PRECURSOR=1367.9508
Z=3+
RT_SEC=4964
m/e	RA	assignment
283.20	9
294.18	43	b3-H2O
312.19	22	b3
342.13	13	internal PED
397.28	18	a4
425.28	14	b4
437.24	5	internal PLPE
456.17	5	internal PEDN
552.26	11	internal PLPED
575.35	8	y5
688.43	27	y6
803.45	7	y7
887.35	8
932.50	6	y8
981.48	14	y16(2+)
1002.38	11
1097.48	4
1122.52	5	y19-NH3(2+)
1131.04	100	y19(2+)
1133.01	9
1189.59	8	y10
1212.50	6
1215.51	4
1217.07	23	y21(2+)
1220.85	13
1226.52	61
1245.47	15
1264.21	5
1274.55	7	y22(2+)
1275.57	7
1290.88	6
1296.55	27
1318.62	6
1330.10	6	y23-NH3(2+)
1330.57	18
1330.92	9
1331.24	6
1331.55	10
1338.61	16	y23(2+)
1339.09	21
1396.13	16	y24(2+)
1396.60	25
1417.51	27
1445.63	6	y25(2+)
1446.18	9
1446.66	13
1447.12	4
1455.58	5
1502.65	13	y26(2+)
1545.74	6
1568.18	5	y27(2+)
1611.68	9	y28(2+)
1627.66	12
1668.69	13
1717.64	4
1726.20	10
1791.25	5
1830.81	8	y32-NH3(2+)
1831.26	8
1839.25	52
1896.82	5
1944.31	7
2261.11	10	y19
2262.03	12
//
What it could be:
  LTPLPEDNSMNVDQDGDPSDRMEVQEQEEDISSLIR (confidence 90%)
Monoisotopic mass: 4100.8427 Da
Share of listed intensity explained: 47%
Backbone bonds with an ion: 17 of 35
Protein match: DNA-dependent protein kinase catalytic subunit (PRKDC, P78527)
Species: Homo sapiens
Residues whose order the peaks leave open: L1-P3, P5-N8, G16-D17, P18-D20, R21-E26, Q27-E28, S32-R36

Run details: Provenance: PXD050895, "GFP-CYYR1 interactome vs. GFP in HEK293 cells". organism=Homo sapiens. The sample: strain: HEK293; material: cell lysate; extract: GFP-Trap affinity pull-down. Peptides were produced with trypsin as the protease. Fragmentation by HCD; spectra measured on Q Exactive HF-X.